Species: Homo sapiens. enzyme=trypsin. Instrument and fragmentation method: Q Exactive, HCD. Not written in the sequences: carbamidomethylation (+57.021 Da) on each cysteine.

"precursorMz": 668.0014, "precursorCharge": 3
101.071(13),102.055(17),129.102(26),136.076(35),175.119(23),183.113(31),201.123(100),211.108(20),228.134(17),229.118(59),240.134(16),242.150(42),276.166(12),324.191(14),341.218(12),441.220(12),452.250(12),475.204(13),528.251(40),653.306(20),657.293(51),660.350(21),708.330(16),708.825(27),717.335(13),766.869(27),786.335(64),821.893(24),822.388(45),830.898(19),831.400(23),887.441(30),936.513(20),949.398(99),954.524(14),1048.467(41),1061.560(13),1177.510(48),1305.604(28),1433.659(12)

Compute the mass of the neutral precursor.
2000.982 Da, found by subtracting 1.00728 from the m/z and multiplying the difference by 3.

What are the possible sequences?
EVIQVQKEVYEESHER, very high

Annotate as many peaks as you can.
| m/z | ion |
|---|---|
| 175.119 | y1 |
| 441.220 | y3 |
| 528.251 | y4 |
| 657.293 | y5 |
| 786.335 | y6 |
| 949.398 | y7 |
| 475.204 | y7 2+ |
| 1048.467 | y8 |
| 1177.510 | y9 |
| 1305.604 | y10 |
| 653.306 | y10 2+ |
| 1433.659 | y11 |
| 717.335 | y11 2+ |
| 766.869 | y12 2+ |
| 830.898 | y13 2+ |
| 887.441 | y14 2+ |
| 229.118 | b2 |
| 954.524 | b8 |
| 708.330 | y11-H2O 2+ |
| 708.825 | y11-NH3 2+ |
| 821.893 | y13-H2O 2+ |
| 822.388 | y13-NH3 2+ |
| 211.108 | b2-H2O |
| 324.191 | b3-H2O |
| 452.250 | b4-H2O |
| 936.513 | b8-H2O |
| 102.055 | a1 |
| 201.123 | a2 |
| 228.134 | internal QV |
| 242.150 | internal IQ |
| 341.218 | internal VIQ |
| 101.071 | imm(Q) |
| 136.076 | imm(Y) |
| 831.400 | y13 2+ isotope |

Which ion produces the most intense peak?
m/z 201.123 represents a2, namely the first 2 residues (EV), charge 1+, minus CO.